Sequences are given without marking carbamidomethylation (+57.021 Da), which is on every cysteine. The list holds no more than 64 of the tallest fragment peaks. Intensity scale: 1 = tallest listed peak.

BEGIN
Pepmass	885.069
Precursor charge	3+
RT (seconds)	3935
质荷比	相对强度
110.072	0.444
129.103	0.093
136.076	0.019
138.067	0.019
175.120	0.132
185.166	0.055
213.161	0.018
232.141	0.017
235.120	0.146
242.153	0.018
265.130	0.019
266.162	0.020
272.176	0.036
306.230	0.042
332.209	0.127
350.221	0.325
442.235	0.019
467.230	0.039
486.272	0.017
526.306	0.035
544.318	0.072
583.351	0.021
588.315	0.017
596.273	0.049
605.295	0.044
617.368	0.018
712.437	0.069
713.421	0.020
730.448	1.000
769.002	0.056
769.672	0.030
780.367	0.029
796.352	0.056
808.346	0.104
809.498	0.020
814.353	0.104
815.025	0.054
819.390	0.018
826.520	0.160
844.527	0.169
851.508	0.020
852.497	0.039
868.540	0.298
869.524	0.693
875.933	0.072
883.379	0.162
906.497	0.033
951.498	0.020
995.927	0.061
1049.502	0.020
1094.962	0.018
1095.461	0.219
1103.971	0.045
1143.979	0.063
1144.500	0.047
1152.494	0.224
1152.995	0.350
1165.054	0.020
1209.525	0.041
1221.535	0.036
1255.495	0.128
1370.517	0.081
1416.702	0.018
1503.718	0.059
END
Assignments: y1 +R at 175.12, y3 +YE at 467.23, y4 +E at 596.27, y6 +AE at 796.35, y7 +S at 883.38, y9 +PD at 1095.46, y10 +C at 1255.50, y11 +D at 1370.52, y16++ at 995.93, y18++ +TD at 1103.97, y19++ +P at 1152.49, y20+++ +H at 814.35, b2 +LV at 213.16, b3 +H at 350.22, y18-H2O++ at 1094.96, y19-NH3++ at 1143.98, b3-H2O at 332.21, b14-H2O++ at 819.39, a2 at 185.17, internal PTDK at 442.24, internal PTDKY at 605.30, imm. H at 110.07, imm. Y at 136.08, y19++ isotope at 1153.00
Peptide matches:
1. LVHPTDKYSNKDCPDSAEEYER	99%
PTMs: only the fixed ones; Theoretical neutral mass: 2652.1762 Da; Bond coverage: 12 of 21; Protein match: Cytoplasmic FMR1-interacting protein 1 (CYFIP1, Q7L576); Organism: Homo sapiens

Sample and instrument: organism=Homo sapiens. The sample: material: cell line; strain: IOSE397. Protease used: trypsin. Fragmentation was carried out by HCD.